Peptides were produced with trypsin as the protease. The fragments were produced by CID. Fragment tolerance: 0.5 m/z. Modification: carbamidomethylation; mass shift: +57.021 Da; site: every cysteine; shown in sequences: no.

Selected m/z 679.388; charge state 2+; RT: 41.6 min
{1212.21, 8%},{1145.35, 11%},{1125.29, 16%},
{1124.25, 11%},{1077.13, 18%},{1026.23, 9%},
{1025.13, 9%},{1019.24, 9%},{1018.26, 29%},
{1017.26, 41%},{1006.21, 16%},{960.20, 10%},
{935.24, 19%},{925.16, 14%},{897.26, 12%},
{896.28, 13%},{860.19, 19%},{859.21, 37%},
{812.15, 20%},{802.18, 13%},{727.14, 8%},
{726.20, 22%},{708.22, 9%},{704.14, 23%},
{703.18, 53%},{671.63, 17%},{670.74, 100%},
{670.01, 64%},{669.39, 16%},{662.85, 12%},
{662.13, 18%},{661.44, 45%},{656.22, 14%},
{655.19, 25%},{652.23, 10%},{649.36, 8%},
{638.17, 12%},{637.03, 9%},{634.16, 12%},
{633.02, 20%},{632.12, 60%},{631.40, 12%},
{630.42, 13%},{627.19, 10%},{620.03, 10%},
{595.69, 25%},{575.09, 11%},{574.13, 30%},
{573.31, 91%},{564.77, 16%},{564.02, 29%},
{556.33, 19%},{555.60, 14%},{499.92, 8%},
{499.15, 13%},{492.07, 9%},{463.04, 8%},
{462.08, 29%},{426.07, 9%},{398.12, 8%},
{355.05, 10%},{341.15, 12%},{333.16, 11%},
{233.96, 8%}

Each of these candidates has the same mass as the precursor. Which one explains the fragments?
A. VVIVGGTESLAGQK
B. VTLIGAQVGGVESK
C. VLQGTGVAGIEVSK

Result: C, VLQGTGVAGIEVSK. b and y ions that find a matching peak: 1 for A, 5 for B and 21 for C.

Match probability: 99%
Identified fragments: 573.31: y12++, 670.01: p-H2O++, 632.12: y6, 703.18: y7, 1017.26: y11, 859.21: y9, 462.08: y4, 1018.26: y11 isotope, 655.19: b7, 704.14: y7 isotope, 726.20: b8, 633.02: y6 isotope, 860.19: y9 isotope, 656.22: b7 isotope, 896.28: b10, 499.15: b5, 802.18: y8, 638.17: b7-NH3, 341.15: b3, 1145.35: y12, 333.16: y3, 960.20: y10, 627.19: a7, 708.22: b8-H2O, 233.96: y2, 727.14: b8 isotope, 398.12: b4, 463.04: y4 isotope